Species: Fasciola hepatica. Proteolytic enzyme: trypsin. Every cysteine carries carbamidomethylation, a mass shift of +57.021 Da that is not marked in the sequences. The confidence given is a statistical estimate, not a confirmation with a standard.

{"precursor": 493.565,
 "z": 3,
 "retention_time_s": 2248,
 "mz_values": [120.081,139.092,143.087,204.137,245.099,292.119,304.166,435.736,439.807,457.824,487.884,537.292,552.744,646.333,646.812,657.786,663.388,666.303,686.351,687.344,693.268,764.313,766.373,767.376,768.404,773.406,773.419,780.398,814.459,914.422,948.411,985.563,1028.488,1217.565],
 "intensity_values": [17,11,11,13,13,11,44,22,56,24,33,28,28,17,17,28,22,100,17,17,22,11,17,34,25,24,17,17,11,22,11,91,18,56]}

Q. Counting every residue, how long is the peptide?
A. Peptide length = 12 residues.

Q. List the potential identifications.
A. FNIRPSANCDER 0.99

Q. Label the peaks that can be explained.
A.
- y2, 304.166
- y5, 693.268
- y6, 764.313
- y9(2+), 552.744
- y10, 1217.565
- y11(2+), 666.303
- y11-NH3(2+), 657.786
- b7-H2O, 768.404
- precursor-NH3(3+), 487.884
- immonium F, 120.081

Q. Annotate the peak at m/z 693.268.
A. At m/z 693.268 the ion is y5, which denotes the last 5 residues (NCDER), charge 1+.

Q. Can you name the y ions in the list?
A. y2, y5, y6, y9, y10 and y11.